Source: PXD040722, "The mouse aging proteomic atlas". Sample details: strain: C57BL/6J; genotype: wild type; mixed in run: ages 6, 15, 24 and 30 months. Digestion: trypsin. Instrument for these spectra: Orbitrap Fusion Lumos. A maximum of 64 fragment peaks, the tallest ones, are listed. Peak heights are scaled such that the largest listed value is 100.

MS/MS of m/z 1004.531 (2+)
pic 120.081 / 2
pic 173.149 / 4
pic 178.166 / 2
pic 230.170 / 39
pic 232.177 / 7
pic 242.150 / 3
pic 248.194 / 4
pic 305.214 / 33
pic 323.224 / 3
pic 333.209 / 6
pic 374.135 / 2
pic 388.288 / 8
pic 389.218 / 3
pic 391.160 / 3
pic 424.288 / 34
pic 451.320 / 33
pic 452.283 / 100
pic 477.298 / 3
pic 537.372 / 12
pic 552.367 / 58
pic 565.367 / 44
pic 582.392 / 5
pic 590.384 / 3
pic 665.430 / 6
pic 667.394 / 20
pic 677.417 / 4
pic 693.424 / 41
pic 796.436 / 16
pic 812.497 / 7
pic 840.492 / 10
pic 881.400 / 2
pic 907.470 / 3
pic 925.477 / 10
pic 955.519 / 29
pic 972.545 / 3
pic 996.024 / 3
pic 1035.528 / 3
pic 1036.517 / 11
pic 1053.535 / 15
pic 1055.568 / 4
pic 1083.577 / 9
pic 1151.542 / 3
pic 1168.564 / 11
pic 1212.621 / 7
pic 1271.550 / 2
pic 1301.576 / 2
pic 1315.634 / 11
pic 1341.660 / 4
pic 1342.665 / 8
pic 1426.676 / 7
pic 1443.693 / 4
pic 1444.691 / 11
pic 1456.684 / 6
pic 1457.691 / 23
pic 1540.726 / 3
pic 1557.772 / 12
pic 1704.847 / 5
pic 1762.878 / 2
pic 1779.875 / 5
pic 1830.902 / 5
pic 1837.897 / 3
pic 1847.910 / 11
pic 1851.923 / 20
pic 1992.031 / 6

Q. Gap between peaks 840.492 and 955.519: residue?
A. Delta = 115.027; match: aspartate (D) (residue mass 115.027).

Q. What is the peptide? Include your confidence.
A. {"(tmtpro)-FIQFDQEEDTK(tmtpro)": "confident, 99%"}

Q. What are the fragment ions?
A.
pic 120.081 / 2 [immonium F]
pic 173.149 / 4 [?]
pic 178.166 / 2 [?]
pic 230.170 / 39 [?]
pic 232.177 / 7 [?]
pic 242.150 / 3 [int IQ]
pic 248.194 / 4 [?]
pic 305.214 / 33 [whole tag]
pic 323.224 / 3 [?]
pic 333.209 / 6 [?]
pic 374.135 / 2 [?]
pic 388.288 / 8 [?]
pic 389.218 / 3 [int IQF]
pic 391.160 / 3 [int QFD]
pic 424.288 / 34 [a1]
pic 451.320 / 33 [y1]
pic 452.283 / 100 [b1]
pic 477.298 / 3 [?]
pic 537.372 / 12 [a2]
pic 552.367 / 58 [y2]
pic 565.367 / 44 [b2]
pic 582.392 / 5 [?]
pic 590.384 / 3 [?]
pic 665.430 / 6 [a3]
pic 667.394 / 20 [y3]
pic 677.417 / 4 [?]
pic 693.424 / 41 [b3]
pic 796.436 / 16 [y4]
pic 812.497 / 7 [a4]
pic 840.492 / 10 [b4]
pic 881.400 / 2 [?]
pic 907.470 / 3 [y5-H2O]
pic 925.477 / 10 [y5]
pic 955.519 / 29 [b5]
pic 972.545 / 3 [?]
pic 996.024 / 3 [parent-NH3 2+]
pic 1035.528 / 3 [y6-H2O]
pic 1036.517 / 11 [y6-NH3]
pic 1053.535 / 15 [y6]
pic 1055.568 / 4 [?]
pic 1083.577 / 9 [b6]
pic 1151.542 / 3 [y7-NH3]
pic 1168.564 / 11 [y7]
pic 1212.621 / 7 [b7]
pic 1271.550 / 2 [?]
pic 1301.576 / 2 [?]
pic 1315.634 / 11 [y8]
pic 1341.660 / 4 [b8]
pic 1342.665 / 8 [?]
pic 1426.676 / 7 [y9-NH3]
pic 1443.693 / 4 [y9]
pic 1444.691 / 11 [?]
pic 1456.684 / 6 [b9]
pic 1457.691 / 23 [?]
pic 1540.726 / 3 [?]
pic 1557.772 / 12 [?]
pic 1704.847 / 5 [?]
pic 1762.878 / 2 [?]
pic 1779.875 / 5 [?]
pic 1830.902 / 5 [?]
pic 1837.897 / 3 [?]
pic 1847.910 / 11 [?]
pic 1851.923 / 20 [?]
pic 1992.031 / 6 [?]

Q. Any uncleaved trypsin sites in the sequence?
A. There are none.

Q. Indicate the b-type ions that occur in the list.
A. b1, b2, b3, b4, b5, b6, b7, b8 and b9.

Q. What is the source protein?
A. Ufm1-specific protease 2 (Ufsp2, Q99K23), residues 79 to 89.